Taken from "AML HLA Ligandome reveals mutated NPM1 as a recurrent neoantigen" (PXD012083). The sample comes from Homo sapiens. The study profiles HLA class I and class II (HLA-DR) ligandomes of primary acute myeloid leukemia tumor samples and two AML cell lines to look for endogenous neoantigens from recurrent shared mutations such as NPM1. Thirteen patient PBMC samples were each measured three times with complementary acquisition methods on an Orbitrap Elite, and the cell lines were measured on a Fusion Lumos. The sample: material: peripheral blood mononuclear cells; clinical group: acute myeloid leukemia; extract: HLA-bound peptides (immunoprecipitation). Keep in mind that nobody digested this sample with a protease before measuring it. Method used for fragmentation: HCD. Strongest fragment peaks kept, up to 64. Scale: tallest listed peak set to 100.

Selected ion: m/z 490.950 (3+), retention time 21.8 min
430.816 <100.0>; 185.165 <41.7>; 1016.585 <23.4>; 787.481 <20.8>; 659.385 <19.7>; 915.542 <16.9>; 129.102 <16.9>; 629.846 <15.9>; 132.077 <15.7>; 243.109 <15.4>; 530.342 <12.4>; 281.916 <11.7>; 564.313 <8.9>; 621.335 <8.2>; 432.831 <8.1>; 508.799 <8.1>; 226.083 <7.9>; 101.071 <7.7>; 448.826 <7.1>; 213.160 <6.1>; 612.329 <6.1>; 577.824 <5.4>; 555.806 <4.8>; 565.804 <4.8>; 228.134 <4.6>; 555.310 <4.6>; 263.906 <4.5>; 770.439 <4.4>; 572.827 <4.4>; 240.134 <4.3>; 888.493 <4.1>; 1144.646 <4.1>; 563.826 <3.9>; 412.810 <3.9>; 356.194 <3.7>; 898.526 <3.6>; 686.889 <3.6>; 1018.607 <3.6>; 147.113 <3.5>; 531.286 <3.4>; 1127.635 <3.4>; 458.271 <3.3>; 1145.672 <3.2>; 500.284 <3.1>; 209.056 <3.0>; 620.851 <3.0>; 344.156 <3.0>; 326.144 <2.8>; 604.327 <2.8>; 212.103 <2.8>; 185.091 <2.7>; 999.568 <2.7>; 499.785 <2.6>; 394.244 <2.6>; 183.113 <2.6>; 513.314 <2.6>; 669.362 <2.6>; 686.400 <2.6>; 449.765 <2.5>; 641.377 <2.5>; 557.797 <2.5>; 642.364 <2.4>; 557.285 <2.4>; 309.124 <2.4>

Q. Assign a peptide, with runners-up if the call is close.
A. VINQTQKENLRK
Match probability: 99%

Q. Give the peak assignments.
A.
y1+	147.113
y4+	530.342
y5+	659.385
y6+	787.481
y6++	394.244
y7+	915.542
y7++	458.271
y8+	1016.585
y8++	508.799
y9+	1144.646
y9++	572.827
y10++	629.846
b2+	213.160
y1-H2O+	129.102
y4-NH3+	513.314
y5-H2O+	641.377
y5-NH3+	642.364
y7-NH3++	449.765
y8-NH3+	999.568
y8-NH3++	500.284
y9-H2O++	563.826
y9-NH3++	564.313
y10-H2O++	620.851
y10-NH3++	621.335
a2+	185.165
int IN	228.134
int NQ	243.109
int NQT-H2O	326.144
int NQT	344.156
int INQ	356.194
immonium Q	101.071

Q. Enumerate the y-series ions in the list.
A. y1, y4, y5, y6, y7, y8, y9 and y10.

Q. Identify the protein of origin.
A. Large ribosomal subunit protein uL29 (RPL35, P42766), residues 60 to 71.

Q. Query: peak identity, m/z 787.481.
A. Ion y6+ is the peak at m/z 787.481: the last 6 residues (KENLRK), charge 1+.